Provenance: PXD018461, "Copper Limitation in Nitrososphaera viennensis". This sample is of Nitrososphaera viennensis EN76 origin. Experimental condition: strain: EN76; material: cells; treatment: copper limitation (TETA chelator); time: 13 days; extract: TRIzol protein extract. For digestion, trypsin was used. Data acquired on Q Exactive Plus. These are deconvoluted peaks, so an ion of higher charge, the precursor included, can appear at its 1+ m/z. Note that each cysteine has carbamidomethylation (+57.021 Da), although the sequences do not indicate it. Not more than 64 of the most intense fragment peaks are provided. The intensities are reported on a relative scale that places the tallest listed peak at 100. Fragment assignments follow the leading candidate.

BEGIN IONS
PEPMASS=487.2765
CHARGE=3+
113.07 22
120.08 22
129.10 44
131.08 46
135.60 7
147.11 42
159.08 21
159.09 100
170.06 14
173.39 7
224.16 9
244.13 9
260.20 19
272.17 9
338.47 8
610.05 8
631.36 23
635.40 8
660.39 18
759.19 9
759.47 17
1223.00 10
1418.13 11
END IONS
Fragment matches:
147.11  y1 +K
260.20  y2 +I
660.39  y6
759.47  y7 +V
159.08  b2 +GT
129.10  y1-H2O
131.08  a2
244.13  int DK
159.09  W immonium
Candidate sequences:
* GTWLDKVADTLIK: 90%
Elemental formula: C67H110N16O20; Precursor mass error: -0.4 ppm; Matched intensity: 65%; Bond coverage: 5 of 12; Source protein: Lysine--tRNA ligase (lysS, A0A060HGF0); Order not shown by the fragments: G1-T2, W3-K6, A8-L11